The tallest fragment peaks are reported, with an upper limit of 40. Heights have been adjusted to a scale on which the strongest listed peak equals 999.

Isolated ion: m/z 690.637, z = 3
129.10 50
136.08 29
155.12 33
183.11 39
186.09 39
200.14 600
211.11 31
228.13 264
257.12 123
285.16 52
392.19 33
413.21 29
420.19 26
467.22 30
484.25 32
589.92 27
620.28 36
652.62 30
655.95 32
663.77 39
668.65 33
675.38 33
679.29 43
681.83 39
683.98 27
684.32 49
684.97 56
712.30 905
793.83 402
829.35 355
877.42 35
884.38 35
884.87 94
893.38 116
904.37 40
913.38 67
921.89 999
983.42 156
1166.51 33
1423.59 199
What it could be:
1. NLGQAYPC(cam)SSDKEC(cam)EVGR [0.99]
Calculated monoisotopic mass: 2068.8942 Da | Explained intensity: 88% | Cleavages seen: 10 of 17 | Precursor neutral mass: 2068.889 Da | Order not shown by the fragments: S9-D11, K12-E13, C14-R18
Assignments:
921.89  y16++
712.30  y12++
200.14  a2+
793.83  y13++
829.35  y14++
228.13  b2+
1423.59  y12+
257.12  int. GQA
893.38  y15++
884.87  y15-NH3++
913.38  y16-NH3++
684.97  precursor-NH3+++
285.16  b3+
186.09  int. GQ
663.77  y11++
620.28  y5+
877.42  y7+
884.38  y15-H2O++
1166.51  y10+
484.25  b5+
211.11  b2-NH3+
652.62  y17+++
467.22  b5-NH3+
136.08  immonium Y
413.21  b4+
420.19  int. GQAY

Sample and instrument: Fragmentation | HCD. Origin: chemical peptide synthesis.